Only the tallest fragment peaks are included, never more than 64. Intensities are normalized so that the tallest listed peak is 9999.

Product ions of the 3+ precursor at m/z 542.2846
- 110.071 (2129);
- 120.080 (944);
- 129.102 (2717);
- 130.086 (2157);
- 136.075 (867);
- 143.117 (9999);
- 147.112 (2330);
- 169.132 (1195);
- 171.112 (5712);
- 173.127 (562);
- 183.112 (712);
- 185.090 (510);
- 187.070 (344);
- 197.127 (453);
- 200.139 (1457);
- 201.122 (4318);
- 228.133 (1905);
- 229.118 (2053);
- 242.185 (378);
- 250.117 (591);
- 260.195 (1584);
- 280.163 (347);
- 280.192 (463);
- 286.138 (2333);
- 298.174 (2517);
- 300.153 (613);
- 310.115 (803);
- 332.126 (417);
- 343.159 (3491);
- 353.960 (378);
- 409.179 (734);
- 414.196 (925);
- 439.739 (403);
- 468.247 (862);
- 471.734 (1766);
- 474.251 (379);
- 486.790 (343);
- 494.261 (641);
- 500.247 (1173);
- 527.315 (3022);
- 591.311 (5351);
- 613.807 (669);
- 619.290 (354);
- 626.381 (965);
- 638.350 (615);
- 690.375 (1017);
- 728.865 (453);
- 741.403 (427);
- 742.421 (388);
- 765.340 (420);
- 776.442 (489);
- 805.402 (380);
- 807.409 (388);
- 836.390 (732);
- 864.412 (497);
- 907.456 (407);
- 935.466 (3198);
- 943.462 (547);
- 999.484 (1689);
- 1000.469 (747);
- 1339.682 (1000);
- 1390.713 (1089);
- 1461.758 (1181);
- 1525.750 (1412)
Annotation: 110.07 is imm. H | 129.10 is y1-H2O | 130.09 is y1-NH3 | 143.12 is a2 | 147.11 is y1 | 169.13 is internal VP-CO | 171.11 is b2 | 185.09 is internal PS | 187.07 is internal AD | 197.13 is internal VP | 200.14 is internal IN-CO | 201.12 is internal DI-CO | 228.13 is internal IN | 229.12 is internal DI | 242.19 is y2-H2O | 260.20 is y2 | 286.14 is b3 | 300.15 is internal ADI | 310.12 is internal GHD | 332.13 is internal PSM(ox) | 343.16 is internal DIN | 409.18 is internal GHDV | 414.20 is internal ADIN | 439.74 is y8-CH4SO(2+) | 468.25 is y9-CH4SO(2+) | 471.73 is y8(2+) | 494.26 is y4 | 500.25 is y9(2+) | 527.32 is y5-CH4SO | 591.31 is y5 | 613.81 is y11(2+) | 626.38 is y6-CH4SO | 690.38 is y6 | 741.40 is y7-CH4SO | 805.40 is y7 | 907.46 is a9 | 935.47 is b9 | 999.48 is y9 | 1339.68 is y12 | 1390.71 is y13-CH4SO | 1461.76 is y14-CH4SO | 1525.75 is y14
Proposed peptide: VADINIGHDVPSM(ox)LK
Conf.: firm, 99%
Other contenders: none close
Modifications: oxidation on M13
Chemical formula: C70H117N19O23S
Calculated monoisotopic mass: 1623.8290 Da
Mass error: +1.8 ppm
Bonds covered: 12 of 14
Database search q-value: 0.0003
Neutral mass: 1623.832 Da
Order not shown by the fragments: N5-I6, S12-M13

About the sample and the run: Cleaved with trypsin. The experiment used Q Exactive as its mass spectrometer. The peak lists were processed by MaxQuant, which moves fragments of known charge to their 1+ m/z.